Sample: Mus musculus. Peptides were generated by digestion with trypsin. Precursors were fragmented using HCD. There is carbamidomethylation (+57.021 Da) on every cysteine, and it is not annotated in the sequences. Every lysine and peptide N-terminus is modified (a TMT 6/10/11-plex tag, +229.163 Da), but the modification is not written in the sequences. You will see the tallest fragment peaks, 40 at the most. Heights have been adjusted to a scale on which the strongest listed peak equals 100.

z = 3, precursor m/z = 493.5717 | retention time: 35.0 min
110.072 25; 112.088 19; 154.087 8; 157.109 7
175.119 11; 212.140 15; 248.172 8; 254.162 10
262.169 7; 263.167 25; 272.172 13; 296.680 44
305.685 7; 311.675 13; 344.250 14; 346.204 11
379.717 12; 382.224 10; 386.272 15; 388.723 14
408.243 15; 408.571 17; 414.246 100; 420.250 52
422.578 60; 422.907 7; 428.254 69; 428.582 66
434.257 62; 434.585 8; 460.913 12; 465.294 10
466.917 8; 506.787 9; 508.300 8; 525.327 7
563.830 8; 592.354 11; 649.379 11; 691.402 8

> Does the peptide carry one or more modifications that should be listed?
Yes, modified as follows: phosphorylation on S3 and phosphorylation on S5.

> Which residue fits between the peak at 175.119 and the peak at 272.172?
It works out to 97.053, which fits proline (P) (residue mass 97.053).

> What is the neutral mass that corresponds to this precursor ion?
The neutral mass is 1477.693 Da, from (m/z − 1.00728) × 3.

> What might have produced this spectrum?
  RHS(ph)PS(ph)PRPR, 99%

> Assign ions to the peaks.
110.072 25 Imm-H; 112.088 19 Imm-R-NH3; 154.087 8 n/a; 157.109 7 y1-H2O+
175.119 11 y1+; 212.140 15 n/a; 248.172 8 n/a; 254.162 10 y2-H2O+
262.169 7 b2++; 263.167 25 y4++; 272.172 13 y2+; 296.680 44 b3-H3PO4++
305.685 7 n/a; 311.675 13 n/a; 344.250 14 n/a; 346.204 11 y6-H3PO4++
379.717 12 n/a; 382.224 10 n/a; 386.272 15 b1+; 388.723 14 n/a
408.243 15 n/a; 408.571 17 n/a; 414.246 100 n/a; 420.250 52 n/a
422.578 60 n/a; 422.907 7 n/a; 428.254 69 n/a; 428.582 66 n/a
434.257 62 n/a; 434.585 8 n/a; 460.913 12 prec-H3PO4+++; 465.294 10 n/a
466.917 8 n/a; 506.787 9 n/a; 508.300 8 y4-NH3+; 525.327 7 y4+
563.830 8 n/a; 592.354 11 b3-H3PO4+; 649.379 11 n/a; 691.402 8 y6-H3PO4+

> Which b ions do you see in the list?
b1 and b2.